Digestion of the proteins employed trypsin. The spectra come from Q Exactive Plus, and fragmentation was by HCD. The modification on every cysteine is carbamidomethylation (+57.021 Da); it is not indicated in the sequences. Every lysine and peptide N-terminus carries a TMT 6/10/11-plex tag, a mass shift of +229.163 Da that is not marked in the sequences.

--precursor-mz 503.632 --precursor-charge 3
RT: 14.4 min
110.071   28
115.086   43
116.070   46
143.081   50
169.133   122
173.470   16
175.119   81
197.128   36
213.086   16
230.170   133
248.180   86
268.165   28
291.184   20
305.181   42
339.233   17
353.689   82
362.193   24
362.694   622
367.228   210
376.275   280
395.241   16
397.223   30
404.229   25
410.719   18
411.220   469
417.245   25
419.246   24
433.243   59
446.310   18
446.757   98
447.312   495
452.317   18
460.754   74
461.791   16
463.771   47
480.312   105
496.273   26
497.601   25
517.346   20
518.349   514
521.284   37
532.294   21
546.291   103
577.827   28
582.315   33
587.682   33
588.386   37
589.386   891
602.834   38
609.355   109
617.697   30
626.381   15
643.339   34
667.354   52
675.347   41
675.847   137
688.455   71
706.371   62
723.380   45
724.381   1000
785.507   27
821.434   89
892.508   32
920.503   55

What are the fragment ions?
376.275 = y1 +K, 447.312 = y2 +A, 518.349 = y3 +A, 589.386 = y4 +A, 688.455 = y5 +V, 785.507 = y6 +P, 367.228 = b1 +H, 480.312 = b2 +I, 609.355 = b3 +E, 305.181 = b3++, 724.381 = b4 +D, 362.694 = b4++, 821.434 = b5 +P, 411.220 = b5++, 920.503 = b6 +V, 460.754 = b6++, 496.273 = b7++ +A, 706.371 = b4-H2O, 353.689 = b4-H2O++, 339.233 = a1, 452.317 = a2, 892.508 = a6, 115.086 = int. AA-CO, 143.081 = int. AA, 169.133 = int. PV-CO, 197.128 = int. PV, 213.086 = int. DP, 268.165 = int. PVA, 110.071 = imm. H, 230.170 = tag ion

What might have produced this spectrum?
HIEDPVAAAK
Probability: 99%